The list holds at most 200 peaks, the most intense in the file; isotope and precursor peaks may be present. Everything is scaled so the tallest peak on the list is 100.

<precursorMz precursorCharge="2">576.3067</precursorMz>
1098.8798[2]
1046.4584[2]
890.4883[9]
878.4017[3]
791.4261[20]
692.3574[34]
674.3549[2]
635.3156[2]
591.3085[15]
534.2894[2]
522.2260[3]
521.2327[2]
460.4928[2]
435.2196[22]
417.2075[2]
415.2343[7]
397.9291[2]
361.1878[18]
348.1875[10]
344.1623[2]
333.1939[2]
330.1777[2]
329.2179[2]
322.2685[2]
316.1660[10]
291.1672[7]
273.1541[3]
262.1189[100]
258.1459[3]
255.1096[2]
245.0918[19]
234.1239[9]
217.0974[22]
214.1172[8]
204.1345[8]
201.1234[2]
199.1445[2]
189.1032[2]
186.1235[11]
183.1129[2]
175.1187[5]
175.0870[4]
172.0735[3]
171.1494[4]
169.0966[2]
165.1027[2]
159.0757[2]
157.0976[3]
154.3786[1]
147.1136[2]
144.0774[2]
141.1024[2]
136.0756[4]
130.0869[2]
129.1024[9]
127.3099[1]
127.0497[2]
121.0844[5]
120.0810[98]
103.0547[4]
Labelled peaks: y1 (147.1136), y2 (204.1345), y3 (291.1672), y4 (348.1875), y5 (435.2196), y6 (534.2894), y7 (591.3085), y8 (692.3574), y9 (791.4261), y10 (890.4883), b2 (262.1189), b3 (361.1878), y1-H2O (129.1024), y1-NH3 (130.0869), y2-H2O (186.1235), y3-H2O (273.1541), y4-H2O (330.1777), y5-H2O (417.2075), b2-NH3 (245.0918), b3-NH3 (344.1623), a2 (234.1239), a3 (333.1939), GV internal (157.0976), TG internal (159.0757), VV-CO internal (171.1494), VT-H2O internal (183.1129), VV internal (199.1445), VT internal (201.1234), NV internal (214.1172), VTG internal (258.1459), Imm-F (120.0810), Imm-F iso1 (121.0844)
Assignment: FNVVTGVSGSGK
Chance of being right: 99%
Modifications: none; Molecular formula: C50H82N14O17; Theoretical neutral mass: 1150.5982 Da; Matched intensity: 82%; Backbone bonds with an ion: 10 of 11; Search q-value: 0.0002

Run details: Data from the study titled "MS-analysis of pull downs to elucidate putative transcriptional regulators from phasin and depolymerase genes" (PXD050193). The sample was obtained from Cupriavidus necator H16. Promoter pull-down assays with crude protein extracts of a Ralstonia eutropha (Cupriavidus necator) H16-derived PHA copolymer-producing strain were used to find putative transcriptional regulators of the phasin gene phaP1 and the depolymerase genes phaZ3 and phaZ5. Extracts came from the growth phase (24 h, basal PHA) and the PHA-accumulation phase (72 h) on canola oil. The peptides come from proteins digested with trypsin. MS used: Q Exactive HF. Processing: isotope clusters collapsed and converted to charge 1; other peaks left as measured.